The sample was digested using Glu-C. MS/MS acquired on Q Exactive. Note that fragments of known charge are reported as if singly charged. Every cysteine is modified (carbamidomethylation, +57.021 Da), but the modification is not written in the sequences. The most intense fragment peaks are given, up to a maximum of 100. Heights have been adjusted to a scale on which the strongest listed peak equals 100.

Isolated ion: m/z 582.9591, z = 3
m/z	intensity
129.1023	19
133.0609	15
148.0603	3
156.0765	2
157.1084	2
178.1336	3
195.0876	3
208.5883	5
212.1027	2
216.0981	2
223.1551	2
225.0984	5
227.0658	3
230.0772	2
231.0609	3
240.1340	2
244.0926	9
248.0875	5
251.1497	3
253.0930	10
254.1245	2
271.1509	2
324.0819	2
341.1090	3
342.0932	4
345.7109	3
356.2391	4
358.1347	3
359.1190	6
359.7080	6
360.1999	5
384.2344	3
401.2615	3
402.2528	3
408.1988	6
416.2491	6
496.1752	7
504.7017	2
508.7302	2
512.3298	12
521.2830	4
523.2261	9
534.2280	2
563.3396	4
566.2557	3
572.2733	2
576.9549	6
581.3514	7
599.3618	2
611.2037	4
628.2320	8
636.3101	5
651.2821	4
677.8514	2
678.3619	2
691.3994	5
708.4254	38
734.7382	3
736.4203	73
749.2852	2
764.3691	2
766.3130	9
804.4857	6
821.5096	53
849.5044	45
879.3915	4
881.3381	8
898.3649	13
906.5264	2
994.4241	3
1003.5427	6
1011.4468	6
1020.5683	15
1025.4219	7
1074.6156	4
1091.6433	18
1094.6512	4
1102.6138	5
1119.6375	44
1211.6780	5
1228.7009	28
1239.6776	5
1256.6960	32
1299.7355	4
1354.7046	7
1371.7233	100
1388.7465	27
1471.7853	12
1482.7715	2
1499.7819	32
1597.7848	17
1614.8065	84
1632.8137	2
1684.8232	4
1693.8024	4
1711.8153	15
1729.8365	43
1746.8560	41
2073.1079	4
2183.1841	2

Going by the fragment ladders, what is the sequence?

The neutral mass calculated from the precursor m/z 582.9591 and charge 3+ is 1745.855 Da.

Here is the y series, read from the C-terminus and starting from water plus a proton (19.018):
y1 133.0609: +114.0431 = N
y2 248.0875: +115.0266 = D
y 628.2320: +380.1445 = a gap, not read here
y 898.3649: +270.1329 = a gap consistent with N + R
y 1011.4468: +113.0819 = L/I
The gap from the last y ion to the whole peptide (MH+) is 735.42, which corresponds to a gap, not read here

b series, read from the N-terminus, beginning at a proton (1.007):
b2 271.1509: +270.1436 = a gap consistent with N + R
b3 384.2344: +113.0835 = L/I
b4 512.3298: +128.0954 = K
b5 599.3618: +87.0320 = S
b6 736.4203: +137.0585 = H
b7 849.5044: +113.0841 = L/I
b8 906.5264: +57.0220 = G
b9 1020.5683: +114.0419 = N
b10 1119.6375: +99.0692 = V
b11 1256.6960: +137.0585 = H
b12 1371.7233: +115.0273 = D
b13 1499.7819: +128.0586 = Q
b14 1614.8065: +115.0246 = D
From the last b ion to the whole peptide (MH+, less water): 114.05 = N

So far the sequence reads [gap 270.1436]LKSHLGNVHDQDN, with masses in place of the unread parts. I and L are not distinguished.

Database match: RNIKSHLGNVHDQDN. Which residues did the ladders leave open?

RN accounts for the 270.1436 gap (calc. 270.144).
Its calculated mass is 1745.856 Da, and the precursor gives 1745.855.

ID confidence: 0.99
Labelled peaks:
133.0609,y_1
216.0981,int. DQ-CO
223.1551,int. HL-CO
225.0984,int. SH
230.0772,y_2-H2O
231.0609,y_2-NH3
244.0926,int. DQ
248.0875,y_2
251.1497,int. HL
253.0930,int. HD
254.1245,b_2-NH3
271.1509,b_2
356.2391,a_3
358.1347,y_3-H2O
359.1190,y_3-NH3
359.7080,b_6-H2O^2
360.1999,b_6-NH3^2
384.2344,b_3
408.1988,int. GNVH
416.2491,b_7-H2O^2
496.1752,int. HDQD
512.3298,b_4
576.9549,prec-H2O^3
581.3514,b_5-H2O
599.3618,b_5
611.2037,y_5-NH3
628.2320,y_5
677.8514,b_12-NH3^2
708.4254,a_6
736.4203,b_6
821.5096,a_7
849.5044,b_7
881.3381,y_8-NH3
898.3649,y_8
906.5264,b_8
994.4241,y_9-NH3
1003.5427,b_9-NH3
1011.4468,y_9
1020.5683,b_9
1091.6433,a_10
1102.6138,b_10-NH3
1119.6375,b_10
1228.7009,a_11
1239.6776,b_11-NH3
1256.6960,b_11
1354.7046,b_12-NH3
1371.7233,b_12
1471.7853,a_13
1499.7819,b_13
1597.7848,b_14-NH3
1614.8065,b_14
1746.8560,prec